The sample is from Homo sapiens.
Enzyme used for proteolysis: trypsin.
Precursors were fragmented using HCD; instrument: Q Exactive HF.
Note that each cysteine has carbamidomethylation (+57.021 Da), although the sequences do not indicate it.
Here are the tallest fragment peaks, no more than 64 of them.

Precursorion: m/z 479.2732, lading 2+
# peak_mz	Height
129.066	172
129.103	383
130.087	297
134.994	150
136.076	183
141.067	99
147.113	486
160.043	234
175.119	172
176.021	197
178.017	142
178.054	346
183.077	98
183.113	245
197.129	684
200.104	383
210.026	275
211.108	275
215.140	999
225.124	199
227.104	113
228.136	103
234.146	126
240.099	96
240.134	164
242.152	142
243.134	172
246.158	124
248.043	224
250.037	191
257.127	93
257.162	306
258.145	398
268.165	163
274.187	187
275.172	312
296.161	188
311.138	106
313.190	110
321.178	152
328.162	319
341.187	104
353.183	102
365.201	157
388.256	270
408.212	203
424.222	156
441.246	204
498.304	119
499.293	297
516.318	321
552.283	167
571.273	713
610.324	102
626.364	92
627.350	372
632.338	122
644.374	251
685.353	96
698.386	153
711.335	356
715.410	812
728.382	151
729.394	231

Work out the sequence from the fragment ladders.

The precursor at m/z 479.2732, charge 2+, has a neutral mass of 956.532 Da.

Series: y; read from: C-terminus; start: water plus a proton (19.018):
y1 147.113: +128.095 = K
y2 275.172: +128.059 = Q
y3 388.256: +113.084 = L/I
y4 516.318: +128.062 = Q
y5 644.374: +128.056 = Q
y6 715.410: +71.036 = A
From the final y ion to the whole peptide (MH+): 242.13 = a gap that fits E + L/I, or K + N (order open)

Together the steps give [gap 242.13]AQQLQK, with each open stretch written as its mass. L stands for leucine or isoleucine, which have the same mass.

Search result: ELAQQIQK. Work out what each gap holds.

EL accounts for the 242.13 gap (calc. 242.127).
Peptide mass: 956.529 Da (calculated).

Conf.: 0.99
Assigned peaks: 129.103 = y1-H2O, 130.087 = y1-NH3, 147.113 = y1, 215.140 = a2, 225.124 = b2-H2O, 243.134 = b2, 257.162 = y2-H2O, 258.145 = y2-NH3, 275.172 = y2, 296.161 = b3-H2O, 313.190 = LAQ internal, 328.162 = AQQ internal, 388.256 = y3, 424.222 = b4-H2O, 441.246 = LAQQ internal, 498.304 = y4-H2O, 499.293 = y4-NH3, 516.318 = y4, 552.283 = b5-H2O, 627.350 = y5-NH3, 644.374 = y5, 698.386 = y6-NH3, 715.410 = y6